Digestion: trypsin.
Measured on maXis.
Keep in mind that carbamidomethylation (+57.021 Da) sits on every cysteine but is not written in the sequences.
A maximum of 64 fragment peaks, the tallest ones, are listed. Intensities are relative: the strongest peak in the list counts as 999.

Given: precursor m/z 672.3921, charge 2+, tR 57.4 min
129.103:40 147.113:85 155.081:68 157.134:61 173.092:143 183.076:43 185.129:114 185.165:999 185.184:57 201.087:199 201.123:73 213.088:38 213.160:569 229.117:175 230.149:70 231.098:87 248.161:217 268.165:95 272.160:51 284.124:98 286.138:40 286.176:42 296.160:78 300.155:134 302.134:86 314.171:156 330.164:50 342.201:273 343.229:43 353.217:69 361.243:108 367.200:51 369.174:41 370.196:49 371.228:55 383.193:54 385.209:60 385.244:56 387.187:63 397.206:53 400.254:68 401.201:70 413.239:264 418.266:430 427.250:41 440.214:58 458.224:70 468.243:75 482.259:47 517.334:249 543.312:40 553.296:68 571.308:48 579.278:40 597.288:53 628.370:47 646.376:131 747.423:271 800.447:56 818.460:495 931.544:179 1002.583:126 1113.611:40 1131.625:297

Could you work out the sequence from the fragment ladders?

Taking the precursor at m/z 672.3921 with its charge of 2+, we get a neutral mass of 1342.770 Da.

y fragments, read from the C-terminus, starting with one water and one proton (19.018):
y1 147.113: +128.095 = K
y2 248.161: +101.048 = T
y3 361.243: +113.082 = L/I
y4 418.266: +57.023 = G
y5 517.334: +99.068 = V
y6 646.376: +129.042 = E
y7 747.423: +101.047 = T
y8 818.460: +71.037 = A
y9 931.544: +113.084 = L/I
y10 1002.583: +71.039 = A
y11 1131.625: +129.042 = E
Remainder from the last y ion to MH+: 212.15 = a mass that would fit L/I + V

For the b series, read from the N-terminus and start from a proton (1.007):
b2 213.160: +212.153 = a mass that would fit L/I + V
b3 342.201: +129.041 = E
b4 413.239: +71.038 = A

Partial sequence: (212.153 Da)EALATEVGLTK. L is written for L/I.

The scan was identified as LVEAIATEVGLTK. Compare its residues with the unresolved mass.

212.153: LV, 212.152 by calculation
Calculated mass 1342.771 Da; observed 1342.770 Da.

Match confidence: almost certain, 99%
Peak assignments: 147.113 y1, 248.161 y2, 361.243 y3, 418.266 y4, 517.334 y5, 646.376 y6, 747.423 y7, 818.460 y8, 931.544 y9, 1002.583 y10, 1131.625 y11, 213.160 b2, 342.201 b3, 413.239 b4, 129.103 y1-H2O, 230.149 y2-H2O, 400.254 y4-H2O, 628.370 y6-H2O, 800.447 y8-H2O, 1113.611 y11-H2O, 185.165 a2, 385.244 a4, 155.081 int(AT-H2O), 157.134 int(AI-CO), 173.092 int(AT), 183.076 int(EA-H2O), 185.129 int(AI), 201.087 int(EA), 201.123 int(VE-CO), 213.088 int(TE-H2O), 229.117 int(VE), 231.098 int(TE), 268.165 int(IAT-H2O), 272.160 int(GLT), 284.124 int(ATE-H2O), 286.138 int(EVG), 286.176 int(IAT), 296.160 int(EAI-H2O), 300.155 int(VEA), 302.134 int(ATE), 314.171 int(EAI), 330.164 int(TEV), 371.228 int(VGLT), 385.209 int(EAIA), 387.187 int(TEVG), 401.201 int(ATEV)